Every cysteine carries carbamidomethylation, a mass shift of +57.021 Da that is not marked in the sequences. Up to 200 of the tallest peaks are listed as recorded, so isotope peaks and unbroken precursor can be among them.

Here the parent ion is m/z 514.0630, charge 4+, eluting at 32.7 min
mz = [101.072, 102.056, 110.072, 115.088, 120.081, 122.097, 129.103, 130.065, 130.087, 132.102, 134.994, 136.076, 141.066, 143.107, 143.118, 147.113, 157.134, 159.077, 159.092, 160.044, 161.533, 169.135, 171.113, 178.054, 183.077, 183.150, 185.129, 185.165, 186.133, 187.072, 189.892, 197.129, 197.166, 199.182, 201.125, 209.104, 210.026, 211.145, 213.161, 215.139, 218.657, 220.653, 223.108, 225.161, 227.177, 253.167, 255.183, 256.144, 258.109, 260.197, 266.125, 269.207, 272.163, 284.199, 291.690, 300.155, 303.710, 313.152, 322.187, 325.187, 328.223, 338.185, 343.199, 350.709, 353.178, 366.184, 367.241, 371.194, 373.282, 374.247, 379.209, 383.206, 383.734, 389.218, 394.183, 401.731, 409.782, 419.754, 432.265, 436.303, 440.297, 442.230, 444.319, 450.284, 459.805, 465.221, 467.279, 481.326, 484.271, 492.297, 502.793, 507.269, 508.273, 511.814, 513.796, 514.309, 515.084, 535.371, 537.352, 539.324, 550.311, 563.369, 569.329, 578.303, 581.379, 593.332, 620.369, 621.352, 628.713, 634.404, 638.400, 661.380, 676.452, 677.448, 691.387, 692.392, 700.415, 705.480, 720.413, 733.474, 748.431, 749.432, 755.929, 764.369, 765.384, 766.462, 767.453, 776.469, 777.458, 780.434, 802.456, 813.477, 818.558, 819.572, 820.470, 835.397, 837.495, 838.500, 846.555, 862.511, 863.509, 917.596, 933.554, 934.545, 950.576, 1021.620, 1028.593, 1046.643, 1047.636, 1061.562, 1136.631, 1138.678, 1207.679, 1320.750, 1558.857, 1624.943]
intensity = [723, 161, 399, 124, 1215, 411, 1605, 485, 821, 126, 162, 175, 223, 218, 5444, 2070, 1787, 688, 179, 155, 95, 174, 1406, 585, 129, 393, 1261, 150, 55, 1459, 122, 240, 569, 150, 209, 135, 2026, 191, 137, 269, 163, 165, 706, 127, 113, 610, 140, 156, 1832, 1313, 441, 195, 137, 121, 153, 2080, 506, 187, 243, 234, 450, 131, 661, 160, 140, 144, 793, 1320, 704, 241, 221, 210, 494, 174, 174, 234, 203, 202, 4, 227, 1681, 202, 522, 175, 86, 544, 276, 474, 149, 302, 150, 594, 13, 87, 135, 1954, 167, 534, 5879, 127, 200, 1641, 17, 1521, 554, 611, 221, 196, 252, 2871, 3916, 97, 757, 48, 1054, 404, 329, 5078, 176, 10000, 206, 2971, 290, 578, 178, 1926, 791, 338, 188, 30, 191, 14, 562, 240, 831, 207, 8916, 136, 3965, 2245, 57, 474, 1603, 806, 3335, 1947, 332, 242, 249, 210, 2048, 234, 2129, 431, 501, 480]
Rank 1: GLIRPPVLADALAQGHAILK
Estimated confidence: 0.99
PTMs: none
Precursor error: +1.0 ppm
Intensity explained: 72%
Cleavages seen: 18 of 19
Protein match: Uncharacterized protein (ACA1_274960, L8GFX1)
Position in protein: 123-142
Stretches of unproven order: G1-L2
Matched peaks: 101.072 [Q immonium], 110.072 [H immonium], 129.103 [y1-H2O], 130.087 [y1-NH3], 143.118 [a2], 147.113 [y1], 157.134 [int(LA-CO)], 159.077 [int(AD-CO)], 169.135 [int(PV-CO)], 171.113 [b2], 185.129 [int(LA)], 185.165 [int(VL-CO)], 186.133 [int(LA) isotope], 187.072 [int(AD)], 197.129 [int(PV)], 199.182 [int(LI-CO)], 209.104 [int(HA)], 213.161 [int(VL)], 220.653 [b4++], 227.177 [int(LI)], 258.109 [int(ADA)], 260.197 [y2], 266.125 [int(GHA)], 284.199 [b3], 300.155 [int(LAD)], 322.187 [int(HAI)], 367.241 [b7++], 371.194 [int(LADA)], 373.282 [y3], 379.209 [int(GHAI)], 383.734 [y7++], 394.183 [int(AQGH)], 440.297 [b4], 444.319 [y4], 450.284 [int(RPPV)], 467.279 [y9-NH3++], 502.793 [y10-NH3++], 537.352 [b5], 581.379 [y5], 593.332 [int(PPVLAD)], 634.404 [b6], 638.400 [y6], 705.480 [a7], 733.474 [b7], 749.432 [y7-NH3], 766.462 [y7], 818.558 [a8], 820.470 [y8-NH3], 837.495 [y8], 838.500 [y8 isotope], 846.555 [b8], 917.596 [b9], 933.554 [y9-NH3], 950.576 [y9], 1021.620 [y10], 1136.631 [y11], 1207.679 [y12], 1320.750 [y13]

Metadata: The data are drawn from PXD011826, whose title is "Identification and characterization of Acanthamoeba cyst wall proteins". Species: Acanthamoeba castellanii str. Neff. Sample conditions: strain: Neff; material: purified mature cyst walls. The peptides result from digestion with trypsin.